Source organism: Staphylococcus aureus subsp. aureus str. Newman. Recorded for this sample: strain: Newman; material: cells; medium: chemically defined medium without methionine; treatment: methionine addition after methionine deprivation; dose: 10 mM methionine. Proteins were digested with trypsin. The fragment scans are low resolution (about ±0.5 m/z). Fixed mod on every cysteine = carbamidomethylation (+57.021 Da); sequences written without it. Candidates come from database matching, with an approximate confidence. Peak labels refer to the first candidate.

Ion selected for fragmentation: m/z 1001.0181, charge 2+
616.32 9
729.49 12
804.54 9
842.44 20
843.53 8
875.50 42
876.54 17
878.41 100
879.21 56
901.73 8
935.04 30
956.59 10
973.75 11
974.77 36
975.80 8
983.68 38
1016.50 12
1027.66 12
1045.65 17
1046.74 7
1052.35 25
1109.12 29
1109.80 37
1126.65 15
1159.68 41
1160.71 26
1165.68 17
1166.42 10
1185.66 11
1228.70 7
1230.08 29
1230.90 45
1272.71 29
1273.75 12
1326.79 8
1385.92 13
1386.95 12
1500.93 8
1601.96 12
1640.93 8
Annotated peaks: none made
Potential peptides: not identified